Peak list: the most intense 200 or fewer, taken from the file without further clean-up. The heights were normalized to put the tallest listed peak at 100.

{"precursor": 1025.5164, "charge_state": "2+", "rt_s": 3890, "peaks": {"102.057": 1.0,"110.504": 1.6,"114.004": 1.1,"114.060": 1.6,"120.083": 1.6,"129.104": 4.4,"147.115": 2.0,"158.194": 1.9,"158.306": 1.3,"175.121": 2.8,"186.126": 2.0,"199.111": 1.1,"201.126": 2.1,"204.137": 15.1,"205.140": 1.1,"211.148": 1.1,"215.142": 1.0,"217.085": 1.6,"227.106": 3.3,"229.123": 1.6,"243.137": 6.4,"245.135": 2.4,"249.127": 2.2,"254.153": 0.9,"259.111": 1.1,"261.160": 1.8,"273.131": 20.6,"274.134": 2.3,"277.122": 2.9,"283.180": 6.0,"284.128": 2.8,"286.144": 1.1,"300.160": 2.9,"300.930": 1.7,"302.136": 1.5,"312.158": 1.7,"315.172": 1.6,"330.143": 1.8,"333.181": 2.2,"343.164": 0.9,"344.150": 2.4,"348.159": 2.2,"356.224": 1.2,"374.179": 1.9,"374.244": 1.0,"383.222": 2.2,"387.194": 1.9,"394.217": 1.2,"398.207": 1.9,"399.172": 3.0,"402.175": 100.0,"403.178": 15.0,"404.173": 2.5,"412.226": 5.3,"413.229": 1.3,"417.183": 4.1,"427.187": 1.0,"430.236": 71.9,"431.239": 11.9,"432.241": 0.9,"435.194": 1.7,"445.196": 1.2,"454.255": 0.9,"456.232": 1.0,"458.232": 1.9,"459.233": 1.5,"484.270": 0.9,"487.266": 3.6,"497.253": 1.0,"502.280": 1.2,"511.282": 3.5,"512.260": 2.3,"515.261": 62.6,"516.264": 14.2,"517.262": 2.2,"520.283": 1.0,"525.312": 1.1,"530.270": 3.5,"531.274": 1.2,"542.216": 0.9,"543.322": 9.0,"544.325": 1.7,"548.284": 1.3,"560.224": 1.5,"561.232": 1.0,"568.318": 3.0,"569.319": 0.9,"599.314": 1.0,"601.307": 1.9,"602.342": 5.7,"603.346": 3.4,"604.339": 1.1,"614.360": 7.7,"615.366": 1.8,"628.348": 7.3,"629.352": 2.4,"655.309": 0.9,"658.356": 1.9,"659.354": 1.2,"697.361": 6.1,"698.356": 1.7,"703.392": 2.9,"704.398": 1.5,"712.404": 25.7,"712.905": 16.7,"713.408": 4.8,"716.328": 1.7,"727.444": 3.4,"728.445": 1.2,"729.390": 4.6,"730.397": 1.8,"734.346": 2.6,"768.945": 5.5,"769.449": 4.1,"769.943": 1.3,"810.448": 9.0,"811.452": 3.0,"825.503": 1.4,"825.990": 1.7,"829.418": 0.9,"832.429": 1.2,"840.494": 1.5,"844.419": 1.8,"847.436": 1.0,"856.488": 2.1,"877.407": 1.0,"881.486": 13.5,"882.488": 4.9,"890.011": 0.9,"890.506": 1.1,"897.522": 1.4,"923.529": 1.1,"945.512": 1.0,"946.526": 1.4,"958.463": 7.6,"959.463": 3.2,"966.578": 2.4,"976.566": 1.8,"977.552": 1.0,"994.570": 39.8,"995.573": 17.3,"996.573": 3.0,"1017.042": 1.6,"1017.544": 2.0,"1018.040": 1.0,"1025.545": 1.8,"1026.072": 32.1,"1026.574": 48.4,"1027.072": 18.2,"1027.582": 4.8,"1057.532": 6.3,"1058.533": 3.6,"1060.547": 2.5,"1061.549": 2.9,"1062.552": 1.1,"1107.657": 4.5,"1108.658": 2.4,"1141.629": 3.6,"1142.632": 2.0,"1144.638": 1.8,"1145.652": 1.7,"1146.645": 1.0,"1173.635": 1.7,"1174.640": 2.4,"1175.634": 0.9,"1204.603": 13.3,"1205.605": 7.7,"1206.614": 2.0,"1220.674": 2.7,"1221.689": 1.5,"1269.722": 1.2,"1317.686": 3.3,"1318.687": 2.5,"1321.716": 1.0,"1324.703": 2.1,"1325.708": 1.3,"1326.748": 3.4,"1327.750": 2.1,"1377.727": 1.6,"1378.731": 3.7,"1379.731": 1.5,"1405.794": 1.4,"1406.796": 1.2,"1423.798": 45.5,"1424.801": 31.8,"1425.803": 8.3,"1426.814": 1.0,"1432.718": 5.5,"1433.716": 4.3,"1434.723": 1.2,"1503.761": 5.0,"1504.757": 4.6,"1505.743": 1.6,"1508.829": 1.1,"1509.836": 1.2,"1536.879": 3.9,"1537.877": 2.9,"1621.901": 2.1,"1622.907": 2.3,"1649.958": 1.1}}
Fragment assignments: 147.115 = y_1 +K | 261.160 = y_2 +N | 374.244 = y_3 +L | 602.342 = y_5 +PM | 703.392 = y_6 +T | 832.429 = y_7 +E | 945.512 = y_8 +I | 1060.547 = y_9 +D | 1173.635 = y_10 +I | 1377.727 = y_12 +GF | 217.085 = b_2 +DT | 445.196 = b_4 +LD | 560.224 = b_5 +D | 877.407 = b_8 +LGF | 129.104 = y_1-H2O | 312.158 = b_3-H2O | 427.187 = b_4-H2O | 542.216 = b_5-H2O | 655.309 = b_6-H2O | 102.057 = immonium E | 120.083 = immonium F | 561.232 = b_5+i | 603.346 = y_5+i | 704.398 = y_6+i | 1061.549 = y_9+i | 1062.552 = y_9+2i | 1174.640 = y_10+i | 1175.634 = y_10+2i
First choice: DTLDDLGFIDIETPMLNK
Reliability: highly likely
Modified residues: none
Calculated monoisotopic mass: 2048.9976 Da
Precursor error: +10.1 ppm
Explained intensity: 5%
Organism: Brochothrix thermosphacta

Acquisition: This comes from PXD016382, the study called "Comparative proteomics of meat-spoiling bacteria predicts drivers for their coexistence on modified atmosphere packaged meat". Experimental condition: material: bacterial cells; medium: meat simulation medium; time: exponential growth phase. The digest was prepared with trypsin. The fragmentation method was HCD, and the measurements were made on Q Exactive HF-X.